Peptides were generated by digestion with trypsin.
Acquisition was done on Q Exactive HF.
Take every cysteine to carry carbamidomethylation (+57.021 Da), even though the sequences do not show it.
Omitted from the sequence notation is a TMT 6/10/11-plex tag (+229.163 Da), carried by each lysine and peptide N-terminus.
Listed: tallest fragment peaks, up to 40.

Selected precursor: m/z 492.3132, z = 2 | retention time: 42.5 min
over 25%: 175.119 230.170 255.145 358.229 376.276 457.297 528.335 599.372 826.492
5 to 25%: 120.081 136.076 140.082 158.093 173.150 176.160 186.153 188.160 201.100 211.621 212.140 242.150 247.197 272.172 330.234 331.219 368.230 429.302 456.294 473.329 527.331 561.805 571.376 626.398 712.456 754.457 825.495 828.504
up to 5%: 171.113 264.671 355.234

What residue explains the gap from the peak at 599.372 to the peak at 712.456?
The gap amounts to 113.084; the matching residue is leucine or isoleucine (L/I) at residue mass 113.084.

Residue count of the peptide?
7 residues long.

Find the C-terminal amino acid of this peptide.
Arginine, written R.

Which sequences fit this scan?
QVAALPR (0.99)

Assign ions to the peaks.
* 175.119 = y1
* 272.172 = y2
* 456.294 = y4
* 527.331 = y5
* 626.398 = y6
* 358.229 = b1
* 457.297 = b2
* 528.335 = b3
* 599.372 = b4
* 712.456 = b5
* 158.093 = y1-NH3
* 255.145 = y2-NH3
* 368.230 = y3-NH3
* 330.234 = a1
* 429.302 = a2
* 571.376 = a4
* 171.113 = internal VA
* 242.150 = internal VAA
* 355.234 = internal VAAL
* 230.170 = intact tag

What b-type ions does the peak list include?
b1, b2, b3, b4 and b5.

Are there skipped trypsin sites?
No, none.

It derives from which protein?
2-iminobutanoate/2-iminopropanoate deaminase (Rida, P52760), residues 111 to 117.